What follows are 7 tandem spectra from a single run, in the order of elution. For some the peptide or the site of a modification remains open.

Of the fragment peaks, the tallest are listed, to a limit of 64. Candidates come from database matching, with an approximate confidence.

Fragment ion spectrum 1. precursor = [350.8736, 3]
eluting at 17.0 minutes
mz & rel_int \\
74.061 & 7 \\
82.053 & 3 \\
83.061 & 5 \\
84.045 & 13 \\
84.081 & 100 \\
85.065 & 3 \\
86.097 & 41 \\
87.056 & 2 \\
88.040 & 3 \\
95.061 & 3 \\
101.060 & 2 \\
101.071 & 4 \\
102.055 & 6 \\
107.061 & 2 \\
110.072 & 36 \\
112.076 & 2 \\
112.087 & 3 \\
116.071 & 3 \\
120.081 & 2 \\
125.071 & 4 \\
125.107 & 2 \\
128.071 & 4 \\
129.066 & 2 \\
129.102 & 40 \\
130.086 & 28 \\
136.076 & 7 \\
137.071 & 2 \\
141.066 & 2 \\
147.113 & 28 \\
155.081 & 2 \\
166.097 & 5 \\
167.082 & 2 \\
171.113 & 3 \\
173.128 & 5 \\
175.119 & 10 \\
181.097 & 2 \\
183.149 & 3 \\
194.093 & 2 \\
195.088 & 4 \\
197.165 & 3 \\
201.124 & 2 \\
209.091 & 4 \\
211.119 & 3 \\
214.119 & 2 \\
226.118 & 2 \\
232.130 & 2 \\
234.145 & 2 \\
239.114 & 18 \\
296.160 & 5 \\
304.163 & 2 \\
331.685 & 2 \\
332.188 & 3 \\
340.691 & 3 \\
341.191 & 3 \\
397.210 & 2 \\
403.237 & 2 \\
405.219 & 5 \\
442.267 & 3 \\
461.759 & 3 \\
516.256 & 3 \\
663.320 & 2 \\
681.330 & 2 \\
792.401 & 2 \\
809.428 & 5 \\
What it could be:
1. KISQRYQK | 40%
Peak assignments:
ion	m/z
y1 2+	74.061
immonium Q-NH3	84.045
immonium K-NH3	84.081
immonium L/I	86.097
immonium Q	101.071
immonium R-NH3	112.087
y1-H2O	129.102
y1-NH3	130.086
immonium Y	136.076
y1	147.113
y6 2+	405.219
y7 2+	461.759
y6-NH3	792.401
y6	809.428

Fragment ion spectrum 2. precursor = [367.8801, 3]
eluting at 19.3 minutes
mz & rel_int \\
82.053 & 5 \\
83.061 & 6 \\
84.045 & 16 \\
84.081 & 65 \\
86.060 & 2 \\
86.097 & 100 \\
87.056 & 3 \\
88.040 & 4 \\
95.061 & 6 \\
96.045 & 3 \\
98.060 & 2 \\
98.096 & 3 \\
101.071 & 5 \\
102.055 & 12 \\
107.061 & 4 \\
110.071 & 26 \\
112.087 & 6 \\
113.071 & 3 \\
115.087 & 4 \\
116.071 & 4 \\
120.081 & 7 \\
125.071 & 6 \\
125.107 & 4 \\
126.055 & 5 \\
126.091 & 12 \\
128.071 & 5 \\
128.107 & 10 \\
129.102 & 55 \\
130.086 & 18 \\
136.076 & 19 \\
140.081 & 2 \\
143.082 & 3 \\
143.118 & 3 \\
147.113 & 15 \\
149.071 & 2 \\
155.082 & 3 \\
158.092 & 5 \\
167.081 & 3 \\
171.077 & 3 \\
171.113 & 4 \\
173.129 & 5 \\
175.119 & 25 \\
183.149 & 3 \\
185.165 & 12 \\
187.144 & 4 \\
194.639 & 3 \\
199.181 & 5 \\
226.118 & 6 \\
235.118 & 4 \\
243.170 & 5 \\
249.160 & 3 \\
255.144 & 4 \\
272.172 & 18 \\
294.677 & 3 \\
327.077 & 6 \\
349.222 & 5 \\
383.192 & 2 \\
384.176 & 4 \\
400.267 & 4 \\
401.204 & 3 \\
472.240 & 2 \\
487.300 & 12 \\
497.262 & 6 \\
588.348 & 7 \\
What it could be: no peptide assigned

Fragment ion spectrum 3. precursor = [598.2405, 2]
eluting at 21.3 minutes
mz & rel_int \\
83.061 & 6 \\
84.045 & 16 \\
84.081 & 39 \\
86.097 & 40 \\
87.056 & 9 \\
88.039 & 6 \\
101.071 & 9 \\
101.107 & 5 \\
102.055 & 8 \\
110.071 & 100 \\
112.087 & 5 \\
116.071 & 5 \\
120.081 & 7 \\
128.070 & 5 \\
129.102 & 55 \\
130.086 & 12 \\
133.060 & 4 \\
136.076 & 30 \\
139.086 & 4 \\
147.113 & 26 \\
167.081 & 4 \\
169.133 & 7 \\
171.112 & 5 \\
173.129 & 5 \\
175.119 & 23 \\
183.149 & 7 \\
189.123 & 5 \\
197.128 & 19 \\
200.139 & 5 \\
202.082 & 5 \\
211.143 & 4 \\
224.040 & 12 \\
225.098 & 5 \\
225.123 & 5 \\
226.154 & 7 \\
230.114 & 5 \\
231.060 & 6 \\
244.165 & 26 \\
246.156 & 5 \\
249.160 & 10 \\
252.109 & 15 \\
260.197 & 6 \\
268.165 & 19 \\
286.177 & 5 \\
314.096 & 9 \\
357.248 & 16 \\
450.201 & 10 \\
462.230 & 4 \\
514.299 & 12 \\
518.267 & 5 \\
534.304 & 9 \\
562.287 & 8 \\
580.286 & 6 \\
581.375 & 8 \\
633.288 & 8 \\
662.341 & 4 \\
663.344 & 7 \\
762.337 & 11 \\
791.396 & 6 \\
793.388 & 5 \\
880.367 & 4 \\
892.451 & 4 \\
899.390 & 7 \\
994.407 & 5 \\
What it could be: no reliable match

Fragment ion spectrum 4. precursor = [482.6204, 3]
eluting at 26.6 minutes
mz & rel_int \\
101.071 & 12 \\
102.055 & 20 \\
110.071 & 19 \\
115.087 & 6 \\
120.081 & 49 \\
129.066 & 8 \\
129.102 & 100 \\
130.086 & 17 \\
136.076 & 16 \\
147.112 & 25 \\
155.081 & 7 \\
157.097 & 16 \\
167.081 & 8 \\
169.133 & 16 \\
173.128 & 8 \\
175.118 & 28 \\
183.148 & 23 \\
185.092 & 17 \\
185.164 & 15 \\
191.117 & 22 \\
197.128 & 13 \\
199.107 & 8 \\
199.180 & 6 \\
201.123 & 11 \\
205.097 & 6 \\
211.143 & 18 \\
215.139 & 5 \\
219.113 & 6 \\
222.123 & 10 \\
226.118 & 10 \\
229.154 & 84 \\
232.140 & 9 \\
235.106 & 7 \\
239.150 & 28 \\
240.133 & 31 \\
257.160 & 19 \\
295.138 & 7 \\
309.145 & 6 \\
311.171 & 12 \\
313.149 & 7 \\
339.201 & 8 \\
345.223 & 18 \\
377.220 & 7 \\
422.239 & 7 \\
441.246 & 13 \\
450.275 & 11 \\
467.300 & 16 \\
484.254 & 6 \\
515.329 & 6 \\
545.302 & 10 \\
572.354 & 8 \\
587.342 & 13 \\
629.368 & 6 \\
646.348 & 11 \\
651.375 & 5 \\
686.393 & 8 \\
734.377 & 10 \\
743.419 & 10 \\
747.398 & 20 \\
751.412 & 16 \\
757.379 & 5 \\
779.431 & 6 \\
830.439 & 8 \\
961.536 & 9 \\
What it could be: none found

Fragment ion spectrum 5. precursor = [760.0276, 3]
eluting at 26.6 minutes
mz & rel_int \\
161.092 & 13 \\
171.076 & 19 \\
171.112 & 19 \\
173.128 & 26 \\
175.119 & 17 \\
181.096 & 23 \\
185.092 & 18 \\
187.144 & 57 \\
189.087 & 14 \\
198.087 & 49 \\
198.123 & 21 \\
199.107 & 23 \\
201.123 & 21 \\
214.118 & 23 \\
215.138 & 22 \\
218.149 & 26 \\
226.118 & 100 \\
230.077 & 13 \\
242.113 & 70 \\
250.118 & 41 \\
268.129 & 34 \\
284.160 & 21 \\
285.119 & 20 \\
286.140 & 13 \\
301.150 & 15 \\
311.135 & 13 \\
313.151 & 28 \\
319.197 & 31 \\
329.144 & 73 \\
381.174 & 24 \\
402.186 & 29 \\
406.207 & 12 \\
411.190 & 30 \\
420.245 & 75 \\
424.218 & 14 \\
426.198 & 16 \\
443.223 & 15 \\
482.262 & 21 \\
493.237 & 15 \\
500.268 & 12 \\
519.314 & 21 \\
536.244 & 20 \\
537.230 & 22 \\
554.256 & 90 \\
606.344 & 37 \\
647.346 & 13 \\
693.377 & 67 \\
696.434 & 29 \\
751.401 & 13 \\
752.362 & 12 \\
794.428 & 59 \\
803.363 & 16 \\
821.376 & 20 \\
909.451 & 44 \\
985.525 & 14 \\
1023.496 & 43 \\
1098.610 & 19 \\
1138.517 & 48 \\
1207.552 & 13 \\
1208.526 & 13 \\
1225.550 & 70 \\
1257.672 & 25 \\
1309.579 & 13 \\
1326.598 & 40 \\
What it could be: no reliable match

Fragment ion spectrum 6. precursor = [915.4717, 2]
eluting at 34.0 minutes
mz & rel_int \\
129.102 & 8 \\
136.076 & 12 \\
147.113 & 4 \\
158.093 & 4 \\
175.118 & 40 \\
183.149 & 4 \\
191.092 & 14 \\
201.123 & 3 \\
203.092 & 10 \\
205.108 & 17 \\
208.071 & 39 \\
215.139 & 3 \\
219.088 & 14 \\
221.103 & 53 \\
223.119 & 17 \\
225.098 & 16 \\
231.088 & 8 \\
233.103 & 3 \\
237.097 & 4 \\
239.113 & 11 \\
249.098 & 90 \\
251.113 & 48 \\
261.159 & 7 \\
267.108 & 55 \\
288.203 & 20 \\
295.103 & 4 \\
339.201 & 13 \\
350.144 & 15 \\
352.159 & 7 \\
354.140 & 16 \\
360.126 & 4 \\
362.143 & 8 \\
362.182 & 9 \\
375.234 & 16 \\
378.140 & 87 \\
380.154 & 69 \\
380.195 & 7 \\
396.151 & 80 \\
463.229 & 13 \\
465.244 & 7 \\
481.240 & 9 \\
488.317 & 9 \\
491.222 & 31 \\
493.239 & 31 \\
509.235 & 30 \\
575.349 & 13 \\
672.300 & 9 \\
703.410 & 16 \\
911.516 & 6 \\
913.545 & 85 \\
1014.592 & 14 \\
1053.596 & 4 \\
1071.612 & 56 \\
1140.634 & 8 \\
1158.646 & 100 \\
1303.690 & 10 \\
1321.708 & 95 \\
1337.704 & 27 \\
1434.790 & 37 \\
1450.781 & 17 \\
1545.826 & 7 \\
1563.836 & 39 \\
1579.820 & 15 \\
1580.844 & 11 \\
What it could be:
1. EHLEYLEREKNIEK | 30%
Peak assignments:
ion	m/z
y1-H2O	129.102
immonium Y	136.076
y1	147.113
a2	239.113
b2-H2O	249.098
b2	267.108
b3-H2O	362.182
b3	380.195
a4	481.240
b4-H2O	491.222
b4	509.235
b5	672.300
y9-H2O	1140.634
y9	1158.646
y10-H2O	1303.690
y10	1321.708
y12-H2O	1545.826
y12	1563.836

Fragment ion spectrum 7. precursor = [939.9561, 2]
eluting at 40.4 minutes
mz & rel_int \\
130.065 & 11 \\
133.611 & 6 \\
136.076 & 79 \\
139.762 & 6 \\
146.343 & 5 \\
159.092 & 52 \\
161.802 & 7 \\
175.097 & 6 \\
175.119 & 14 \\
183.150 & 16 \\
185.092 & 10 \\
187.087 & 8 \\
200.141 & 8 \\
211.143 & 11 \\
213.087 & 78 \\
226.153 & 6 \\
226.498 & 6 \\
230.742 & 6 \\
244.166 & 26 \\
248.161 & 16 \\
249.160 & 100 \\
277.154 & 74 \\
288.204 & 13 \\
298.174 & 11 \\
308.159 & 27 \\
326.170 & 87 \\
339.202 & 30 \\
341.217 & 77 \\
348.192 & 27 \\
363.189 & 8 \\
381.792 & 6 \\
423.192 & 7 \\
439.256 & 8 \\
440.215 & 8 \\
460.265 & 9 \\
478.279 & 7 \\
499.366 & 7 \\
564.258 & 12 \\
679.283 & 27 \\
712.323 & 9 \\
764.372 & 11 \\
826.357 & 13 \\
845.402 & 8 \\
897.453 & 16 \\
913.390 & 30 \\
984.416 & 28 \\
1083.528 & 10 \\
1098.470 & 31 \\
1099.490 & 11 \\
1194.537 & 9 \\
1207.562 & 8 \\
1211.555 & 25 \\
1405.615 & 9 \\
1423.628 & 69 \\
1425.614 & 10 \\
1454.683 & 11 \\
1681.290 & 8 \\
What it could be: unassigned

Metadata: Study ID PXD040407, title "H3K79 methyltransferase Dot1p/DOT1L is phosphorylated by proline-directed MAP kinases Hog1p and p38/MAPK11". Species sampled: Saccharomyces cerevisiae. Experimental condition: material: purified Dot1p protein (gel band). Protease: trypsin. Run on Q Exactive HF.